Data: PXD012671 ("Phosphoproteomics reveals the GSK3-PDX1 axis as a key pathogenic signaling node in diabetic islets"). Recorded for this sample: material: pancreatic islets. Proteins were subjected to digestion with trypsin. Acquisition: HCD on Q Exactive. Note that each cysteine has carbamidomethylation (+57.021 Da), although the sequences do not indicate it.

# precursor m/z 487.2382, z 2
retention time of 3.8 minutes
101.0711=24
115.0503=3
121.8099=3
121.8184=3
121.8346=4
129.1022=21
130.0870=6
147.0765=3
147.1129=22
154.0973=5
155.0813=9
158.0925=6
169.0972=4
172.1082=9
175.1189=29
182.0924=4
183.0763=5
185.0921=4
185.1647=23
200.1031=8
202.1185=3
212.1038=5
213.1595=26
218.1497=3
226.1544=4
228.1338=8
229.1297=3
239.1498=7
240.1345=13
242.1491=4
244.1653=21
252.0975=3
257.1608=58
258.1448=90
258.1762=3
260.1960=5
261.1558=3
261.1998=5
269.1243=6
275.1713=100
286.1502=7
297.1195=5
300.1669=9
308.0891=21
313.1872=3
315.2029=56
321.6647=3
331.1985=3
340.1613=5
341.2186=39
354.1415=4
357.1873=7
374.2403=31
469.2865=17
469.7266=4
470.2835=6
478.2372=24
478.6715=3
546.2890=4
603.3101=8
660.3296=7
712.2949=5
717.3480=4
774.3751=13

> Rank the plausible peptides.
  QAGGGGGTGSPK | confident

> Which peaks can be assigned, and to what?
mz,ion
101.0711,a1
129.1022,y1-H2O
130.0870,y1-NH3
147.1129,y1
172.1082,a2
182.0924,b2-H2O
183.0763,b2-NH3
200.1031,b2
226.1544,y2-H2O
229.1297,a3
244.1653,y2
297.1195,b4-NH3
313.1872,y3-H2O
321.6647,y8-H2O++
331.1985,y3
354.1415,b5-NH3
478.2372,precursor-H2O++
546.2890,y6
603.3101,y7
660.3296,y8
712.2949,b10-H2O
717.3480,y9
774.3751,y10